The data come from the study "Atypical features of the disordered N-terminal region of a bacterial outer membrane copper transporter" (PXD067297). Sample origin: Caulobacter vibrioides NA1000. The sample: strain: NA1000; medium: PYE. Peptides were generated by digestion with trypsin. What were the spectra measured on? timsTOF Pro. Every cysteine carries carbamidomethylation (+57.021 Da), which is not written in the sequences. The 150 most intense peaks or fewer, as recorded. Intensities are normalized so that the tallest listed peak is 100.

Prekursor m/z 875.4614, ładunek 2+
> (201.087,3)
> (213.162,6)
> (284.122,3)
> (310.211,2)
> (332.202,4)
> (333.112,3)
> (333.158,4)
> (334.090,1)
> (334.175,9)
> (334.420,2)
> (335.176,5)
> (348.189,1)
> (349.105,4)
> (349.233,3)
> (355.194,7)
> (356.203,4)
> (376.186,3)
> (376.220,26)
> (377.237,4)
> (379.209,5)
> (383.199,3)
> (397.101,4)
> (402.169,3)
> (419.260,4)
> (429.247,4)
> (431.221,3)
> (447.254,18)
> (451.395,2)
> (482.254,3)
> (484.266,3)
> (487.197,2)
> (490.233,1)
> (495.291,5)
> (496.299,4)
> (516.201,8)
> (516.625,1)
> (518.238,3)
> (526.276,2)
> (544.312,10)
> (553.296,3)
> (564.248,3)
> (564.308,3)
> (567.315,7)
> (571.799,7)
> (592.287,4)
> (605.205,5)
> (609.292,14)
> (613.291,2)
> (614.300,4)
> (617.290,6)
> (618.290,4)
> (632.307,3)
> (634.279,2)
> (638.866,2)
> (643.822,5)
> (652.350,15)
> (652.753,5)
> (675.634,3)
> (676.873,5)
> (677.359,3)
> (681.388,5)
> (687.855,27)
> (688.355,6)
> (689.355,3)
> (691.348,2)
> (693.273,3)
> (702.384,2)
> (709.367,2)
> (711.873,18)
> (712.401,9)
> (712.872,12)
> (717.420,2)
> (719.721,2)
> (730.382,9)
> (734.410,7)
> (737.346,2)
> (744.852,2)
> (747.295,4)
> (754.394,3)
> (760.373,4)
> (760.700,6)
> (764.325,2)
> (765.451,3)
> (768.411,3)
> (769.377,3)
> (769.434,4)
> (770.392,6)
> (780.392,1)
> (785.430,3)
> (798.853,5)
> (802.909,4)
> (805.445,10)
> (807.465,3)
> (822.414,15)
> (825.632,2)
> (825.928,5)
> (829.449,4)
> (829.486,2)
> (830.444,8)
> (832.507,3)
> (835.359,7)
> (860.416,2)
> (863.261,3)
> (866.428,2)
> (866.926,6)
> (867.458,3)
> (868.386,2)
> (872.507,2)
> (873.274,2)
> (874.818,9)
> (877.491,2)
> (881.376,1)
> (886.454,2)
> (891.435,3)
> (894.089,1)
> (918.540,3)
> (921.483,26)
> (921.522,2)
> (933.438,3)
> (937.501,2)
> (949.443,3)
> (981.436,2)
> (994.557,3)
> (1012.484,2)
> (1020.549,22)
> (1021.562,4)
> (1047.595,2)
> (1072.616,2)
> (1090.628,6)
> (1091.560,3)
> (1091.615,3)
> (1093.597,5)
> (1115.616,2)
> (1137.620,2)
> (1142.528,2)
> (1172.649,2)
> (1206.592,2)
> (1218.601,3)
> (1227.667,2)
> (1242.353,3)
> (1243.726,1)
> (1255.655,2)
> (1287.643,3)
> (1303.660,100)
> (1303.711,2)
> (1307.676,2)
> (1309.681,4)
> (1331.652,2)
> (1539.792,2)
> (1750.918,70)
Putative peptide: VLYAPDAVVNVTEGFR (0.99)
Modifications: none
Theoretical neutral mass: 1748.9097 Da
Precursor mass error: -0.8 ppm
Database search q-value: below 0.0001
Source protein: Quinone oxidoreductase (CCNA_00809, A0A0H3C6C3)
Protein positions: 189-204
Protein's organism: Caulobacter vibrioides
Peak identities:
m/z 379.209: y3 +GFR
m/z 609.292: y5 +TE
m/z 822.414: y7 +NV
m/z 921.483: y8 +V
m/z 1020.549: y9 +V
m/z 1206.592: y11 +DA
m/z 1303.660: y12 +P
m/z 687.855: y13^2 +A
m/z 769.377: y14^2 +Y
m/z 825.928: y15^2 +L
m/z 213.162: b2 +VL
m/z 376.220: b3 +Y
m/z 447.254: b4 +A
m/z 544.312: b5 +P
m/z 730.382: b7 +DA
m/z 829.449: b8 +V
m/z 490.233: y4-H2O
m/z 691.348: y6-NH3
m/z 643.822: y12-NH3^2
m/z 760.373: y14-H2O^2
m/z 429.247: b4-H2O
m/z 702.384: a7
m/z 688.355: y13^2 13C